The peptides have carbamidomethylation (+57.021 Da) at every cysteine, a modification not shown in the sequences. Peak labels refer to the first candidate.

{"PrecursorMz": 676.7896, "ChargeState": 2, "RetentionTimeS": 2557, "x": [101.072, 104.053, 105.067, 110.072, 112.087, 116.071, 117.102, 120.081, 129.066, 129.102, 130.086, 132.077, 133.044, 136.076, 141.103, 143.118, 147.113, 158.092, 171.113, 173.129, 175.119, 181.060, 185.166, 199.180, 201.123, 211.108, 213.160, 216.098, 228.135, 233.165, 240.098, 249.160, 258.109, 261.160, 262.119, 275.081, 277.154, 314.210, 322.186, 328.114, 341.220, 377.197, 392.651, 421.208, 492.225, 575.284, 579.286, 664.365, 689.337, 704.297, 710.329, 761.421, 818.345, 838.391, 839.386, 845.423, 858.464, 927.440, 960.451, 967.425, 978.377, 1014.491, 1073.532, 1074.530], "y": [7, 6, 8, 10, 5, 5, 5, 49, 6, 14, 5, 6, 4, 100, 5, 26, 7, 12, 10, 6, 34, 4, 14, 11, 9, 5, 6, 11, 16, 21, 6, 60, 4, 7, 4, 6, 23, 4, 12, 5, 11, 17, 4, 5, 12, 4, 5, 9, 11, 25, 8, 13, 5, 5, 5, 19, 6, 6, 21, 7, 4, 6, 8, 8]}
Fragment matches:
  175.119 y1 +R
  377.197 y3 +MA
  492.225 y4 +D
  704.297 y6 +PD
  818.345 y7 +N
  978.377 y8 +C
  261.160 b2 +IF
  158.092 y1-NH3
  233.165 a2
  328.114 PDD internal
  104.053 imm(M)
  112.087 imm(R-NH3)
  120.081 imm(F)
  133.044 imm(C(cam))
Peptide: IFNCNPDDMAR
Match confidence: high, 99%
Alternative assignments: n/a
Modifications: only the fixed ones | Formula: C55H85N17O19S2 | Error: -0.2 ppm | Matched intensity: 26% | Cleavages seen: 7 of 10 | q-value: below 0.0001 | From protein: DNA ligase 3 (LIG3, P49916) | Protein's organism: Homo sapiens | Order not shown by the fragments: I1-F2, P6-D7, M9-A10

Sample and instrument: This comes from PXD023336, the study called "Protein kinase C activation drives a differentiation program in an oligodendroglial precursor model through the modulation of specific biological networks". The analysed material came from Homo sapiens. Conditions of this sample: strain: MO3.13 oligodendroglial cell line; material: cells; treatment: untreated control; medium: DMEM high glucose with 10% FBS. Digestion protease: trypsin. Spectra from Q Exactive, fragmentation method HCD.